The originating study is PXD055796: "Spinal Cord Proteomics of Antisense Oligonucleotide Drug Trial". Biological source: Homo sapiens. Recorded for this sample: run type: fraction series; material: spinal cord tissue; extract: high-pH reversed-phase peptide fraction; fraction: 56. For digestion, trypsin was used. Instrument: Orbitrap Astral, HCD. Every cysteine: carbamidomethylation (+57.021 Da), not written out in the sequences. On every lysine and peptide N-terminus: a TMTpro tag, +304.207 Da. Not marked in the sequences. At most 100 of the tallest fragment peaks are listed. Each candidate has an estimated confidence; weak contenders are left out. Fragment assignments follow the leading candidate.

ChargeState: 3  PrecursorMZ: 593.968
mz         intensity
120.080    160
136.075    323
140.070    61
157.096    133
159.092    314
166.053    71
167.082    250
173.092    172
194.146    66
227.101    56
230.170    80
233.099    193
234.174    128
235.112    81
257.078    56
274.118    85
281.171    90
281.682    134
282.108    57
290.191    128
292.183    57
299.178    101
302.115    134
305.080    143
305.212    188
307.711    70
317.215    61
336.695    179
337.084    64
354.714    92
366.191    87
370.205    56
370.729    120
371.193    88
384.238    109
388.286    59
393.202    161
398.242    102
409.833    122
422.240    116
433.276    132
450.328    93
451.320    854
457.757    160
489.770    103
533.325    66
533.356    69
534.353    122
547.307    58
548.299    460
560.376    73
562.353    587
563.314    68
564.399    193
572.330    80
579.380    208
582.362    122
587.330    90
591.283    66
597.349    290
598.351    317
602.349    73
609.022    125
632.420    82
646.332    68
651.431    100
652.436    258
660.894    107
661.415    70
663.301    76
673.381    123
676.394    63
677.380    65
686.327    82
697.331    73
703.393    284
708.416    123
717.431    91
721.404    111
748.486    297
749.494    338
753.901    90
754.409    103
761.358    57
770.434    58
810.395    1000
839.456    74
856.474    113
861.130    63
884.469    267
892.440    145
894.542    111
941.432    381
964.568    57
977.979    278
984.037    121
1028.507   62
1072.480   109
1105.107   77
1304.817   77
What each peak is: imm(F) (120.080) | y2-NH3 2+ (281.682) | y2 2+ (290.191) | cleaved tag (305.212) | y3 2+ (354.714) | b1 (433.276) | y1 (451.320) | b2 (548.299) | y2-NH3 (562.353) | y2 (579.380) | y3 (708.416) | b4 (810.395) | y4 (839.456) | b5 (941.432) | b6 (1072.480)
Peptide: QDFN[Deamidated]MMEQK
Conf.: confident, 98%
Theoretical neutral mass: 1778.8828 Da
Backbone bonds with an ion: 7 of 8
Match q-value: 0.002
Protein's organism: Homo sapiens
Observed mass: 1778.882 Da